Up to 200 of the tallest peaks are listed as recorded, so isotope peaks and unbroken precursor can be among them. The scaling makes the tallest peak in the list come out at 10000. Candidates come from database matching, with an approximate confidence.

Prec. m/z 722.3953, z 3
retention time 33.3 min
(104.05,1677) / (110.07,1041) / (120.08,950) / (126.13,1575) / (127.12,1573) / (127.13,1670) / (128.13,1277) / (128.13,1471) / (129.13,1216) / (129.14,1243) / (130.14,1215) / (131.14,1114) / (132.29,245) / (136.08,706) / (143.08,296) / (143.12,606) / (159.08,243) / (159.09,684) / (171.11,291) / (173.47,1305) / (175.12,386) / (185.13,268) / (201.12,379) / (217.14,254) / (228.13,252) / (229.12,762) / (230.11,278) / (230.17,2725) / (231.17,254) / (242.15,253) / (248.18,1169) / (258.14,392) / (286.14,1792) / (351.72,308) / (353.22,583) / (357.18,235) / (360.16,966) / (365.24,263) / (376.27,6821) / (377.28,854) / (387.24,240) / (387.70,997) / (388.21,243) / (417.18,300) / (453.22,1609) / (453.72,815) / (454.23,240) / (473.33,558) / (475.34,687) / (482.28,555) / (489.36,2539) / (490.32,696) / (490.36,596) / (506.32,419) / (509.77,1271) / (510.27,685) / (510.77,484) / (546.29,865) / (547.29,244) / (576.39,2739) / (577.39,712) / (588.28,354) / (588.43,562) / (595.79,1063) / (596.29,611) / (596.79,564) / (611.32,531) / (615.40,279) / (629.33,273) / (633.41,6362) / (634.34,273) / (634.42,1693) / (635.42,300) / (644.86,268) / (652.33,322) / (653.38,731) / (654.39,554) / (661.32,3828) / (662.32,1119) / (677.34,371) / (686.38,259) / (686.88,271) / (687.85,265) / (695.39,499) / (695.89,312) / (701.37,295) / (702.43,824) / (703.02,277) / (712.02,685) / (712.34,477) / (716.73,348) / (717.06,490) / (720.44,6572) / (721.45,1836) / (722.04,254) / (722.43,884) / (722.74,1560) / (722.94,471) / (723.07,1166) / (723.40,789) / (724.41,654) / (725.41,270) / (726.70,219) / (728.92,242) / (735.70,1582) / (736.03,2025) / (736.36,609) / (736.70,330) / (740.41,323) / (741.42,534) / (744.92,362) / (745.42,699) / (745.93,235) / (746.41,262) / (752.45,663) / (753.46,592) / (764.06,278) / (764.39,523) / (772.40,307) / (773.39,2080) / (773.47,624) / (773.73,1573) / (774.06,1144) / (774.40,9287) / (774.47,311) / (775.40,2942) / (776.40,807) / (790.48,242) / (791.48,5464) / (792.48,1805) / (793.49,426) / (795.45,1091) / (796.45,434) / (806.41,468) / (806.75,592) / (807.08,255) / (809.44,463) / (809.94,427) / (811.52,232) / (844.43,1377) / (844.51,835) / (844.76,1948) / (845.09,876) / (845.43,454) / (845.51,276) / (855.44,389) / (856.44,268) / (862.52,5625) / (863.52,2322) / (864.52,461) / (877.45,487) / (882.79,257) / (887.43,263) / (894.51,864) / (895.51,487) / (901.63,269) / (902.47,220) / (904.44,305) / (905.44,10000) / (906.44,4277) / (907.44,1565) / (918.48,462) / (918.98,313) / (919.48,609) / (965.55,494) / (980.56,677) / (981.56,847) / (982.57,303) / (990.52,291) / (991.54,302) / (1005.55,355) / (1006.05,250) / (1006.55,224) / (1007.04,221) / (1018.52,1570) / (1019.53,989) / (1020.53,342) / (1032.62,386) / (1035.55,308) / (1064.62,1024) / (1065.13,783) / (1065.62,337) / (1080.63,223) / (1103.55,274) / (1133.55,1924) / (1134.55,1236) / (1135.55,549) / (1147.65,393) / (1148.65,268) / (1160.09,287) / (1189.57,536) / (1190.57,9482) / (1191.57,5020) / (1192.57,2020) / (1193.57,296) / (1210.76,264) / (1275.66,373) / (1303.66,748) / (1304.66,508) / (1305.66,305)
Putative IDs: {"[+229.1629]-C[+57.0215]GVDLMLDGIAASGSLK[+229.1629]": "99%"}
Modified residues: a TMT 6/10/11-plex tag on the N-terminus, carbamidomethylation on C1 and a TMT 6/10/11-plex tag on K17
Error: +0.1 ppm
Matched intensity: 66%
Bonds covered: 14 of 16
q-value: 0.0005
From protein: Phosphoribosylformylglycinamidine synthase (CTHT_0031290, G0S4K1)
Organism: Chaetomium thermophilum
Peaks accounted for: y1 (376.27), y2 (489.36), y3 (576.39), y4 (633.41), y5 (720.44), y6 (791.48), y7 (862.52), y9 (1032.62), y10 (1147.65), b3 (546.29), b4 (661.32), b5 (774.40), b6 (905.44), b7 (1018.52), b8 (1133.55), b9 (1190.57), b10 (1303.66), y4-H2O (615.40), y5-H2O (702.43), y5-H2O++ (351.72), y6-H2O (773.47), y6-H2O++ (387.24), y7-H2O (844.51), b6-H2O (887.43), a6 (877.45), a7 (990.52), a10 (1275.66), internal-AA (143.08), internal-GI-CO (143.12), internal-AS (159.08), internal-GI (171.11), internal-IA (185.13), internal-SL (201.12), internal-DL (229.12), internal-AAS (230.11), internal-GIA (242.15), internal-GSL (258.14), internal-LDG (286.14), internal-DGIA (357.18), internal-DLM (360.16), internal-MLDG (417.18), M immonium (104.05), whole tag (230.17), reporter ion (126.13), reporter ion (127.12), reporter ion (127.13), reporter ion (128.13), reporter ion (128.13), reporter ion (129.13), reporter ion (129.14), reporter ion (130.14), reporter ion (131.14), whole tag M+1 (231.17), y1 M+1 (377.28), y2 M+1 (490.36), b3 M+1 (547.29), y3 M+1 (577.39), y4 M+1 (634.42), y4 M+2 (635.42), b4 M+1 (662.32), y5 M+1 (721.45), b5 M+1 (775.40), b5 M+2 (776.40), y6 M+1 (792.48), y6 M+2 (793.49), y7 M+1 (863.52), y7 M+2 (864.52), b6 M+1 (906.44), b6 M+2 (907.44), b7 M+1 (1019.53), b7 M+2 (1020.53), b8 M+1 (1134.55), b8 M+2 (1135.55), y10 M+1 (1148.65), b9 M+1 (1191.57), b9 M+2 (1192.57), b9 M+3 (1193.57), b10 M+1 (1304.66), b10 M+2 (1305.66)
Likely co-fragmented peptide: [+229.1629]-YLFVIDVTQDSYNK[+229.1629] (3+), giving y2 (490.32), b2 (506.32), b3 (653.38), y4 (740.41), b4 (752.45), y5 (855.44), b6 (980.56)

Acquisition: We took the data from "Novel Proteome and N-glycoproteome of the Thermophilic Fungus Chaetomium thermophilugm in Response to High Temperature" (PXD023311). The origin of the sample is Thermochaetoides thermophila. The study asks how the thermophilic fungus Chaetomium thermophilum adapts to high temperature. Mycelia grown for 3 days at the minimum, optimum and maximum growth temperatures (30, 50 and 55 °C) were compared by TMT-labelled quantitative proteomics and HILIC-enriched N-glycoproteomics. The sample: strain: CGMCC 3.17990; material: mycelium; medium: CCM medium; time: 3 days growth; temperature: 30, 50 and 55 °C mixed in one TMT set; fraction: 11. The enzyme used for digestion was trypsin. Setup: Q Exactive Plus, HCD.